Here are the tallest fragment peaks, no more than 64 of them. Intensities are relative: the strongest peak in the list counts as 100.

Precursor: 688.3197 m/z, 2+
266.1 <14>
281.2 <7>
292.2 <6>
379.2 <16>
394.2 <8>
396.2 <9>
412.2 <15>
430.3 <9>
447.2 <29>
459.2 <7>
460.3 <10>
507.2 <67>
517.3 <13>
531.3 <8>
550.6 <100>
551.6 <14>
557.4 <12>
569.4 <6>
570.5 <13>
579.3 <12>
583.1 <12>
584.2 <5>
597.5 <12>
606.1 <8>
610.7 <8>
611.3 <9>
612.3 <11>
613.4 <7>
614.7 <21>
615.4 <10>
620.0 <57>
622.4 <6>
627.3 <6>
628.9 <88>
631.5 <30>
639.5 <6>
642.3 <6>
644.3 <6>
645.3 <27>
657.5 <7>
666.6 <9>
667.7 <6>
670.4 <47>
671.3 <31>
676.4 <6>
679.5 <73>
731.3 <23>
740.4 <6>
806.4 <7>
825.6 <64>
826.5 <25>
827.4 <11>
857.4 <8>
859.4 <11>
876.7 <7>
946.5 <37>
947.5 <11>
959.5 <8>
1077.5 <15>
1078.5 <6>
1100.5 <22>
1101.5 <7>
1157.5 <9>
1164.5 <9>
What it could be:
  NPSMSKPDGWGVT	0.99
PTMs: none | Error: +0.8 ppm | Matched intensity: 37% | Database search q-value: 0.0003 | Source protein: Betaine--homocysteine S-methyltransferase 1 (BHMT, Q93088) | Precursor neutral mass: 1374.625 Da | Termini: one end was not made by the enzyme | Residues the ladder does not order: P7-D8, G9-W10
Marked peaks: 281.2 [b3-H2O+], 412.2 [b4-H2O+], 430.3 [b4+ or y8++], 517.3 [b5+], 579.3 [b11++], 627.3 [b6-H2O+], 628.9 [b12++], 631.5 [y12++], 645.3 [b6+], 679.5 [prec-H2O++], 731.3 [y7+], 857.4 [b8+], 859.4 [y8+], 946.5 [y9+], 947.5 [y9+ isotope], 1077.5 [y10+], 1078.5 [y10+ isotope], 1100.5 [b10+], 1101.5 [b10+ isotope], 1157.5 [b11+], 1164.5 [y11+]

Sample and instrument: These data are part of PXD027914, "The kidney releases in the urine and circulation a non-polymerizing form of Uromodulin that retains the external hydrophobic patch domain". Sample source (organism): Homo sapiens. Experimental condition: method: Orbitrap Fusion Lumos, chymotrypsin digest, CID. Proteins were proteolysed with chymotrypsin. The spectra were recorded with CID fragmentation. Expect fragment mass errors of up to 0.5 m/z.